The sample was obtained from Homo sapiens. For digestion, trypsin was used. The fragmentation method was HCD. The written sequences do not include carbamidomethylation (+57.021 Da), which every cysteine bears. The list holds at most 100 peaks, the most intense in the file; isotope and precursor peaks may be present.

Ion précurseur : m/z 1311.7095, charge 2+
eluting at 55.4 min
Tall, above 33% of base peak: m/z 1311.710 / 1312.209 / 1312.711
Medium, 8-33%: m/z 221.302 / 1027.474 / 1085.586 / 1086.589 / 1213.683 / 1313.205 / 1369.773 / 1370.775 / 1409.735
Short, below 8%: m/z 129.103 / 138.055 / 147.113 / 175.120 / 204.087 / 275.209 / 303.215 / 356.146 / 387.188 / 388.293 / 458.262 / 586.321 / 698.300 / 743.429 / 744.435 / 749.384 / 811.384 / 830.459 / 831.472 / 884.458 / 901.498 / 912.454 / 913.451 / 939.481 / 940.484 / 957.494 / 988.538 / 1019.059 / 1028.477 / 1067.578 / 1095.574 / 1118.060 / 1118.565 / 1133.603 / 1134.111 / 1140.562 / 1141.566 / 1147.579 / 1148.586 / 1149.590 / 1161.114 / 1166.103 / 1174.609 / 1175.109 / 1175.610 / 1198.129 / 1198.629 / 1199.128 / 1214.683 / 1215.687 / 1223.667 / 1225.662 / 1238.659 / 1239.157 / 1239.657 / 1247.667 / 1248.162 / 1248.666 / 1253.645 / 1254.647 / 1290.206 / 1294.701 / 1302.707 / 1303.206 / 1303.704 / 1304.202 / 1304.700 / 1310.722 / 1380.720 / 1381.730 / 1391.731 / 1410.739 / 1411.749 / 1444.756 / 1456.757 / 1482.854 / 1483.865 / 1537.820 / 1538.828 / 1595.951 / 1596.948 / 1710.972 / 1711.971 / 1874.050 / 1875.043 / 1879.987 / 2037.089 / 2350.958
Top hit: VKETQYYDILGVKPSASPEEIKK - near certain, 98%
Modified residues: none
Chemical formula: C119H192N28O38
Theoretical neutral mass: 2621.3952 Da
Share of listed intensity explained: 89%
Protein match: DnaJ homolog subfamily A member 4 (DNAJA4, Q8WW22)
Protein positions: 2-24
Measured neutral mass: 2621.404 Da
Order taken from the database: V1-K2, G11-V12, P18-E20
Fragment matches: 147.113 (y1) | 275.209 (y2) | 388.293 (y3) | 743.429 (y6) | 830.459 (y7) | 901.498 (y8) | 988.538 (y9) | 1085.586 (y10) | 1213.683 (y11) | 1369.773 (y13) | 1482.854 (y14) | 1595.951 (y15) | 1710.972 (y16) | 1874.050 (y17) | 2037.089 (y18) | 1019.059 (y18++) | 1133.603 (y20++) | 1198.129 (y21++) | 458.262 (b4) | 586.321 (b5) | 749.384 (b6) | 912.454 (b7) | 1027.474 (b8) | 1140.562 (b9) | 1253.645 (b10) | 1409.735 (b12) | 1537.820 (b13) | 1879.987 (b17) | 1118.060 (b20++) | 1174.609 (b21++) | 1238.659 (b22++) | 129.103 (y1-H2O) | 1067.578 (y10-H2O) | 1391.731 (b12-H2O) | 1166.103 (b21-NH3++) | 884.458 (a7) | 1302.707 (precursor-H2O++) | 1311.710 (precursor++) | 356.146 (int(PEE)) | 744.435 (y6 13C) | 913.451 (b7 13C) | 1028.477 (b8 13C) | 1086.589 (y10 13C) | 1118.565 (b20++ 13C) | 1134.111 (y20++ 13C) | 1141.566 (b9 13C) | 1175.109 (b21++ 13C) | 1175.610 (b21++ 13C2) | 1198.629 (y21++ 13C) | 1199.128 (y21++ 13C2) | 1214.683 (y11 13C) | 1215.687 (y11 13C2) | 1239.157 (b22++ 13C) | 1239.657 (b22++ 13C2) | 1254.647 (b10 13C) | 1303.206 (precursor-H2O++ 13C) | 1303.704 (precursor-H2O++ 13C2) | 1304.202 (precursor-H2O++ 13C3) | 1312.209 (precursor++ 13C) | 1312.711 (precursor++ 13C2) | 1313.205 (precursor++ 13C3) | 1370.775 (y13 13C) | 1410.739 (b12 13C) | 1411.749 (b12 13C2) | 1483.865 (y14 13C) | 1538.828 (b13 13C) | 1596.948 (y15 13C) | 1711.971 (y16 13C) | 1875.043 (y17 13C)